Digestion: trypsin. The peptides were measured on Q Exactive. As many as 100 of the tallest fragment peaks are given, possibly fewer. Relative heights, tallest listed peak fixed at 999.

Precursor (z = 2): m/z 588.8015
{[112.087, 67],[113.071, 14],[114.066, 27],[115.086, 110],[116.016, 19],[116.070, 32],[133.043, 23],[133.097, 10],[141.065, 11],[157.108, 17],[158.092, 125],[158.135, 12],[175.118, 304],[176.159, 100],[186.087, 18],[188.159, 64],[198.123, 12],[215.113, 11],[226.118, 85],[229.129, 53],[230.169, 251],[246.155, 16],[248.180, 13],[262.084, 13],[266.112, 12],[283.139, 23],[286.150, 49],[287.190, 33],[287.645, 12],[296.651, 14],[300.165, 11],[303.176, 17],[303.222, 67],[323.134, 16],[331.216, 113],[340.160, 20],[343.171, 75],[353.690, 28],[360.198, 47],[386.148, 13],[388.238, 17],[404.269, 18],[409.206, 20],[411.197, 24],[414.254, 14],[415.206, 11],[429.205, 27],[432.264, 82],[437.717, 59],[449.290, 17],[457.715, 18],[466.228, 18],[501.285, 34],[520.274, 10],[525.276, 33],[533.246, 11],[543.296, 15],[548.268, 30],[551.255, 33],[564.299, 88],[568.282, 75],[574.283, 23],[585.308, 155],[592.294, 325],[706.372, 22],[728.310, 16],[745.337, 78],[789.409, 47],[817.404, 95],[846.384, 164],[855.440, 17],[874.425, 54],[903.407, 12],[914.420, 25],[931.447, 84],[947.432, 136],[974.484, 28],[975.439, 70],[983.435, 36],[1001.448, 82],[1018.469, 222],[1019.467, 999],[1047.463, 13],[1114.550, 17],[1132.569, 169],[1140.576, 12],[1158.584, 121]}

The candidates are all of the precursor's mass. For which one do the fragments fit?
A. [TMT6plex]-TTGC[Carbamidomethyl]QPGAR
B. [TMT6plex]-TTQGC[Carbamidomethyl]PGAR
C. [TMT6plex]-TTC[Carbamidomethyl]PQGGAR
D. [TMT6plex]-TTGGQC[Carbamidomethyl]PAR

Option C. Per candidate, the matched b and y ions number 9 for A, 9 for B, 13 for C and 7 for D.

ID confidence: 99%
Annotated peaks:
- 112.087: imm(R-NH3)
- 133.043: imm(C(cam))
- 157.108: y1-H2O
- 158.092: y1-NH3
- 175.118: y1
- 186.087: int GGA
- 229.129: y2-NH3
- 230.169: tag ion
- 246.155: y2
- 283.139: int PQG
- 286.150: y3-NH3
- 303.176: y3
- 303.222: a1
- 331.216: b1
- 340.160: int PQGG
- 343.171: y4-NH3
- 360.198: y4
- 386.148: int C[Carbamidomethyl]PQ
- 404.269: a2
- 411.197: int PQGGA
- 414.254: b2-H2O
- 432.264: b2
- 564.299: a3
- 568.282: y6-NH3
- 574.283: b3-H2O
- 585.308: y6
- 592.294: b3
- 728.310: y7-NH3
- 745.337: y7
- 789.409: a5
- 817.404: b5
- 846.384: y8
- 874.425: b6
- 914.420: b7-NH3
- 931.447: b7